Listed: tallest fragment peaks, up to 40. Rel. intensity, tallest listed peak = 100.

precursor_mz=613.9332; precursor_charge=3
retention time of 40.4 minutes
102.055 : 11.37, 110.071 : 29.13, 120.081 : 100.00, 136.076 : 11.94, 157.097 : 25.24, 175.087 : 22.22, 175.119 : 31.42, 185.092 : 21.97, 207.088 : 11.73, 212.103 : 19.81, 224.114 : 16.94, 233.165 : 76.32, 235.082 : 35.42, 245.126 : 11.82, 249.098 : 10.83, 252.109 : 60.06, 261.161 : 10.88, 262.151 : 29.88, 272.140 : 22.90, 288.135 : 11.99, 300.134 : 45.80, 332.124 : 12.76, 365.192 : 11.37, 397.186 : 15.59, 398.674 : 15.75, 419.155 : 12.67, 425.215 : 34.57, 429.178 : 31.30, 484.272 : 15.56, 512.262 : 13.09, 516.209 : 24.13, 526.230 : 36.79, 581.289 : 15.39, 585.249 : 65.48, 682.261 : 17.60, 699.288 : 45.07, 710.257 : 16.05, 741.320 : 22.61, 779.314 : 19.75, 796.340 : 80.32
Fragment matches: [(175.12, "y1"), (262.15, "y2"), (425.22, "y3"), (585.25, "y4"), (699.29, "y5"), (796.34, "y6"), (398.67, "y6 2+"), (245.13, "y2-NH3"), (682.26, "y5-NH3"), (779.31, "y6-NH3"), (212.10, "internal PN"), (224.11, "internal NH-CO"), (233.17, "internal FI-CO"), (252.11, "internal NH"), (261.16, "internal FI"), (365.19, "internal INH"), (512.26, "internal FINH"), (102.06, "immonium E"), (110.07, "immonium H"), (120.08, "immonium F"), (136.08, "immonium Y")]
ID: RFINHSC[+57.0215]EPNC[+57.0215]YSR
Confidence: 90%
Modifications: carbamidomethylation on C7 and carbamidomethylation on C11
Formula: C76H114N26O24S2
Cleavages seen: 6 of 13
From protein: Histone-lysine N-methyltransferase 2A (KMT2A, Q03164)
Taxon: Homo sapiens

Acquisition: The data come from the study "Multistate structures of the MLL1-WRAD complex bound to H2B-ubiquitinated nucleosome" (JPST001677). The biological source of the sample is Homo sapiens. Protease used: trypsin. Data acquired on LTQ Orbitrap Elite.